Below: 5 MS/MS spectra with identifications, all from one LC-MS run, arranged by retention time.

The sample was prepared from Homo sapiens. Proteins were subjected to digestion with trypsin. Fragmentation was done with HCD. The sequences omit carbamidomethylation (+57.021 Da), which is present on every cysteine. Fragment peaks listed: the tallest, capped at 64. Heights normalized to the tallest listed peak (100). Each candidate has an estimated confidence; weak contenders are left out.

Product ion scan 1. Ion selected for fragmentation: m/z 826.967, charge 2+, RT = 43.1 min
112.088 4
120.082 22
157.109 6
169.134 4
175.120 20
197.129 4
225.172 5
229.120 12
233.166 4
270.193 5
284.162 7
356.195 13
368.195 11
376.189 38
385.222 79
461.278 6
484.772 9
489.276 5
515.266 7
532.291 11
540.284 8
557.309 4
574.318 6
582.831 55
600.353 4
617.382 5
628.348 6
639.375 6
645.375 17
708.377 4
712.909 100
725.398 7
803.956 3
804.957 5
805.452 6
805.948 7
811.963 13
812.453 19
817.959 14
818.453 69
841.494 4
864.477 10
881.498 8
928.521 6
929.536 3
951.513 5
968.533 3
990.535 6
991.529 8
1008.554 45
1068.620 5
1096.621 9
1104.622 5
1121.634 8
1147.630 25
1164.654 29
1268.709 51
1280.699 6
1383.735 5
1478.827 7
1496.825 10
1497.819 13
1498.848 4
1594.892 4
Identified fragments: y1 +R (175.120), y5 (557.309), y6 +A (628.348), y7 +P (725.398), y10 +PVS (1008.554), y11 +I (1121.634), y12 +F (1268.709), y13 +D (1383.735), y14 +I (1496.825), b2 +RI (270.193), b3 +D (385.222), b4 +F (532.291), b5 +I (645.375), b7 +PV (841.494), b8 +S (928.521), b10 +PA (1096.621), b12 +PS (1280.699), b14 +PT (1478.827), y1-H2O (157.109), y3-NH3 (356.195), y5-NH3 (540.284), y7-NH3 (708.377), y10-H2O (990.535), y10-NH3 (991.529), y11-NH3 (1104.622), b3-NH3 (368.195), b4-NH3 (515.266), a5 (617.382), a10 (1068.620), precursor-H2O^2 (817.959), precursor-NH3^2 (818.453), internal PV-CO (169.134), internal PV (197.129), internal ID (229.120), internal PVS (284.162), internal IDF (376.189), internal IDFI (489.276), immonium R-NH3 (112.088), immonium F (120.082), y14+i (1497.819)
Best candidate: RIDFIPVSPAPSPTR
Match confidence: firm
PTMs: none; Formula: C75H121N21O21; Share of listed intensity explained: 63%; From protein: PPP2R1A-PPP2R2A-interacting phosphatase regulator 1 (PABIR1, Q96E09)

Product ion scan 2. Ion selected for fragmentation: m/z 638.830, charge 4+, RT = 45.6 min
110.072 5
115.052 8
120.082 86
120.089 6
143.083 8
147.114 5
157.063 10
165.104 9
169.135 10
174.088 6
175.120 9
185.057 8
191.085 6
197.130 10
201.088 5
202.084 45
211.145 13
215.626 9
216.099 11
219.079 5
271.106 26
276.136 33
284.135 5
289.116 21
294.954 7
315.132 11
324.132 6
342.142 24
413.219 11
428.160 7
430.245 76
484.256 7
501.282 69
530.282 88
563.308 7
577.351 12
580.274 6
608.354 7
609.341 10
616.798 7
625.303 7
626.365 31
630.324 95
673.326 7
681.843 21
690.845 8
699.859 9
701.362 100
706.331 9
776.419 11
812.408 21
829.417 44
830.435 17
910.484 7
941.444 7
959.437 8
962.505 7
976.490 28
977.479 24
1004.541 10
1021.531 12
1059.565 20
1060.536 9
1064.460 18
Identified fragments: y1 +R (175.120), y4 +PSA (430.245), y4^2 (215.626), y5 +A (501.282), y6 +E (630.324), y7 +A (701.362), y8 +Q (829.417), y9 +F (976.490), b2 +SN (202.084), b3 +S (289.116), b14^2 (690.845), y4-NH3 (413.219), y5-NH3 (484.256), b2-NH3 (185.057), b3-H2O (271.106), b4-H2O (342.142), b11-H2O (1059.565), b11-H2O^2 (530.282), b14-H2O^2 (681.843), a2 (174.088), internal PV-CO (169.135), internal PV (197.130), internal AE (201.088), internal PL (211.145), internal FQ (276.136), immonium H (110.072), immonium F (120.082)
Best candidate: SNSAPLIHGLSDTSPVFQAEAPSAR
Match confidence: good
PTMs: none; Formula: C110H174N32O38; Share of listed intensity explained: 71%; From protein: PPP2R1A-PPP2R2A-interacting phosphatase regulator 1 (PABIR1, Q96E09)

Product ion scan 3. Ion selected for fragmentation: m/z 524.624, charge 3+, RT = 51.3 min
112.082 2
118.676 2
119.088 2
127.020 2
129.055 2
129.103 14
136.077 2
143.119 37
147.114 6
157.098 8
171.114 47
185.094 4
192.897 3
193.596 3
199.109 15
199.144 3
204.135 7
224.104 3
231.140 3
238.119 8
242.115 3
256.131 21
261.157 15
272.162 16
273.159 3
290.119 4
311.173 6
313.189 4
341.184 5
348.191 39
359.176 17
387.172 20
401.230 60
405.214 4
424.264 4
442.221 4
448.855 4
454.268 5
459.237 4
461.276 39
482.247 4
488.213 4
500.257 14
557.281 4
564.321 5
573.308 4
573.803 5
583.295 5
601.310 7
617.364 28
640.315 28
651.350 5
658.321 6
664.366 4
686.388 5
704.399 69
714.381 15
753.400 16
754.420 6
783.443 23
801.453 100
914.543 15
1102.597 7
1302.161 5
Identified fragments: y1 +K (147.114), y2 +G (204.135), y3 +G (261.157), y4 +S (348.191), y5 +L (461.276), y5^2 (231.140), y7 +GV (617.364), y8 +S (704.399), y9 +P (801.453), y9^2 (401.230), y10 +L (914.543), y12 +GM (1102.597), b2 +GL (171.114), b3 +T (272.162), b7 (658.321), y1-H2O (129.103), y8-H2O (686.388), y9-H2O (783.443), b7-H2O (640.315), b8-H2O (753.400), a2 (143.119), internal GV (157.098), internal PS (185.094), internal TP (199.109), internal PSG-H2O (224.104), internal PTG-H2O (238.119), internal PSG (242.115), internal PTG (256.131), internal TGM (290.119), internal PSGV (341.184), internal PTGM (387.172), internal PSGVL (454.268), internal PTGML (500.257)
Best candidate: GLTPTGMLPSGVLSGGK
Match confidence: firm
PTMs: none; Formula: C68H118N18O22S; Share of listed intensity explained: 83%; From protein: Protein phosphatase 3 catalytic subunit alpha (PPP3CA, Q08209)

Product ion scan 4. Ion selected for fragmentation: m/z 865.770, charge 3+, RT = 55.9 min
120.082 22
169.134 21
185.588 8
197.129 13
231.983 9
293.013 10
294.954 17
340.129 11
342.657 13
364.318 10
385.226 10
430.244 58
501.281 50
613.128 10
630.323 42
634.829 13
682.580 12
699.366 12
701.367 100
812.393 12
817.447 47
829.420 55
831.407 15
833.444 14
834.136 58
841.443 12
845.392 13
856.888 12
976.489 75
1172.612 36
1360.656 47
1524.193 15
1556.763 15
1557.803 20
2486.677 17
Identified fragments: y4 (430.244), y5 +A (501.281), y6 +E (630.323), y7 +A (701.367), y8 +Q (829.420), y9 +F (976.489), y11 +PV (1172.612), y8-NH3 (812.393), internal PV-CO (169.134), internal PV (197.129), immonium F (120.082)
Best candidate: (carb)-SNSAPLIHGLSDTSPVFQAEAPSAR
Match confidence: good
PTMs: carbamylation on the N-terminus; Formula: C111H175N33O39; Share of listed intensity explained: 54%; From protein: PPP2R1A-PPP2R2A-interacting phosphatase regulator 1 (PABIR1, Q96E09)

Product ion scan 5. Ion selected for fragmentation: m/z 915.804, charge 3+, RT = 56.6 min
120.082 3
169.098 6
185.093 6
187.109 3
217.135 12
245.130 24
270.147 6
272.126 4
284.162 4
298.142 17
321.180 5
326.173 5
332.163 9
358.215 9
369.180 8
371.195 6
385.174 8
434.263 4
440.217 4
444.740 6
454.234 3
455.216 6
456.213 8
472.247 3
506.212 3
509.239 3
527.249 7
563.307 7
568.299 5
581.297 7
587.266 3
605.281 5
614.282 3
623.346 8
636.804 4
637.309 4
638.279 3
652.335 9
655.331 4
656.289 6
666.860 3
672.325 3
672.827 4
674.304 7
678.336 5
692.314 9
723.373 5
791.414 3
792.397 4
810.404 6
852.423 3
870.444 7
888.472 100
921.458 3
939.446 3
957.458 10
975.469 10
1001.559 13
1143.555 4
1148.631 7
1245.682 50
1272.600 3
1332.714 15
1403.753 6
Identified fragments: y3 +SSK (321.180), y4 +L (434.263), y5 +E (563.307), y6 +D (678.336), y7 +L (791.414), y8 +P (888.472), y8^2 (444.740), y9 +I (1001.559), y10 +F (1148.631), y11 +P (1245.682), y11^2 (623.346), y12 +S (1332.714), y12^2 (666.860), y13 +A (1403.753), b2 +VS (187.109), b6 (605.281), b7 +S (692.314), b10 +PVS (975.469), b12 +PA (1143.555), b2-H2O (169.098), b3-H2O (270.147), b4-H2O (371.195), b5-H2O (472.247), b6-H2O (587.266), b7-H2O (674.304), b10-H2O (957.458), internal SP (185.093), internal PF-CO (217.135), internal PF (245.130), internal SPV (284.162), internal PLD (326.173), internal SPF (332.163), internal PFI (358.215), internal PLDE (455.216), internal PLDEL (568.299), internal PLDELS (655.331), immonium F (120.082)
Best candidate: VSTTTDSPVSPAQAASPFIPLDELSSK
Match confidence: firm
PTMs: none; Formula: C120H193N29O44; Share of listed intensity explained: 73%; From protein: PPP2R1A-PPP2R2A-interacting phosphatase regulator 1 (PABIR1, Q96E09)